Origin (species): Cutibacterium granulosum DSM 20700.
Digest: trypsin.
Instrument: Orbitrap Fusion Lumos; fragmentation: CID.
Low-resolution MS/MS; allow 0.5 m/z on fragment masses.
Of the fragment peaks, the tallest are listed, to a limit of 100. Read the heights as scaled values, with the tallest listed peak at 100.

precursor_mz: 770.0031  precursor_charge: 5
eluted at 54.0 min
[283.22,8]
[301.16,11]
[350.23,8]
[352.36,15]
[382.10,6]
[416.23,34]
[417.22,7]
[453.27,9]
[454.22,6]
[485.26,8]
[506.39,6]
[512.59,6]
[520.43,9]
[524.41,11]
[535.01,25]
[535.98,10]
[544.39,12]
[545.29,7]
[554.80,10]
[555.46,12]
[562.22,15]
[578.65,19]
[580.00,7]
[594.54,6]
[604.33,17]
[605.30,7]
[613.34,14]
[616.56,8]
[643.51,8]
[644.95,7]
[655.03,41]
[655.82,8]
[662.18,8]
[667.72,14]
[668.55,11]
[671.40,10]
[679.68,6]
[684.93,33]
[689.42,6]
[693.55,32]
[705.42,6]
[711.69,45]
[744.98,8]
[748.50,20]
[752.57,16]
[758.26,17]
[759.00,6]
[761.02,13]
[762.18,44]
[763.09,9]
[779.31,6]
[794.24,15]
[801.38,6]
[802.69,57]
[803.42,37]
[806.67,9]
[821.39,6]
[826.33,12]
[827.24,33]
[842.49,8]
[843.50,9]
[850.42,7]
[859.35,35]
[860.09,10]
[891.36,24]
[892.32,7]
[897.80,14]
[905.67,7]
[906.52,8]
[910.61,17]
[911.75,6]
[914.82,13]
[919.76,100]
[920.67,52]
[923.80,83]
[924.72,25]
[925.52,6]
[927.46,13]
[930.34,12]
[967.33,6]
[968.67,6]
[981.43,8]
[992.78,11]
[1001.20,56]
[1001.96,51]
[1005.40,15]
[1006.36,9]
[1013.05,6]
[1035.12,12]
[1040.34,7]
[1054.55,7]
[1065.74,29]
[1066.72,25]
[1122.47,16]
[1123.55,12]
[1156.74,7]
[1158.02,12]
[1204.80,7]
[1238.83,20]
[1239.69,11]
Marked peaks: y4 at 416.23, y5 +K at 544.39, y8 +DAI at 843.50, y10^2 +HQ at 554.80, y12^2 +TV at 655.03, y13^2 +L at 711.69, y14^2 +T at 762.18, y17^2 +GEE at 919.76, y18^2 +Y at 1001.20, y19^2 +E at 1065.74, y20^2 +L at 1122.47, y21^2 +A at 1158.02, y26^3 at 981.43, b3 +KPG at 283.22, b5 +KL at 524.41, b8 +PGQ at 806.67, b9 +V at 905.67, b9^2 at 453.27, b10^2 +Y at 535.01, b11^2 +S at 578.65, b13^2 +ET at 693.55, b15^2 +FA at 802.69, b16^2 +L at 859.35, b17^2 +E at 923.80, b18^2 +Y at 1005.40, y3-18 at 301.16, b5-18 at 506.39, b6-17 or y11^2 at 604.33, y4+i at 417.22
Best candidate: KPGKLPGQVYSETFALEYGEETLTVHQDAIKPGSR (99%)
Modifications: none | Elemental formula: C172H269N45O55 | Calculated mass: 3844.9636 Da | Explained intensity: 46% | Bonds covered: 19 of 34 | Protein match: Adenine phosphoribosyltransferase (apt, U1GMX8) | Residues: 83-117 | Protein's organism: Cutibacterium granulosum | Order taken from the database: K1-G3, K4-L5, P6-Q8, E12-T13, G19-E21, T24-V25, H26-Q27, D28-I30, P32-R35